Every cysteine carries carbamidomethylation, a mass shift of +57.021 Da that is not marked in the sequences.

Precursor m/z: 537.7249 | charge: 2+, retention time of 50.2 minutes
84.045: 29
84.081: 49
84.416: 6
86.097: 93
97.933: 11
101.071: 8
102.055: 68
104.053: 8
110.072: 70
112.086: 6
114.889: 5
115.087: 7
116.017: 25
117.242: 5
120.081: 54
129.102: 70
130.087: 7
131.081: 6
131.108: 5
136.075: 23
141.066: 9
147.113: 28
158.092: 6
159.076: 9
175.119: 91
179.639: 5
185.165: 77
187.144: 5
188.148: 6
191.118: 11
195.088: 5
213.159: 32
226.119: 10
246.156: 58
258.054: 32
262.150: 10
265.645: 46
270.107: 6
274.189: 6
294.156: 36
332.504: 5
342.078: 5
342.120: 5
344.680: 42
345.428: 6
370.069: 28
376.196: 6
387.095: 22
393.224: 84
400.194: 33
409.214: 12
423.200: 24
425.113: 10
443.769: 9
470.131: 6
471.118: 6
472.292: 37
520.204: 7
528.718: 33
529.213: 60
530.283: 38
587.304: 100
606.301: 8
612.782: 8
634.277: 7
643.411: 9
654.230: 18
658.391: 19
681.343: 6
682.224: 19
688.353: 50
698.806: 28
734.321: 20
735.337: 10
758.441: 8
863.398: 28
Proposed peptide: CN[Ammonia-loss]ETGHFAR 75%
Precursor neutral mass: 1073.435 Da
Fragment annotation: {"84.045": "imm(E-H2O)", "102.055": "imm(E)", "110.072": "imm(H)", "112.086": "imm(R-NH3)", "120.081": "imm(F)", "131.081": "internal TG-CO", "141.066": "internal TG-H2O", "158.092": "y1-NH3", "159.076": "internal TG", "175.119": "y1", "195.088": "internal GH", "246.156": "y2", "258.054": "b2", "265.645": "y4(2+)", "294.156": "y5(2+)", "344.680": "y6(2+)", "370.069": "b3-NH3", "376.196": "y3-NH3", "387.095": "b3", "393.224": "y3", "400.194": "y7-H2O(2+)", "470.131": "b4-H2O", "471.118": "b4-NH3", "528.718": "p-H2O(2+)", "529.213": "p-NH3(2+)", "530.283": "y4", "587.304": "y5", "654.230": "a6", "682.224": "b6", "688.353": "y6"}

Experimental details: Sample species: Nematostella vectensis. Peptides were generated by digestion with trypsin. Measured on Q Exactive (HCD).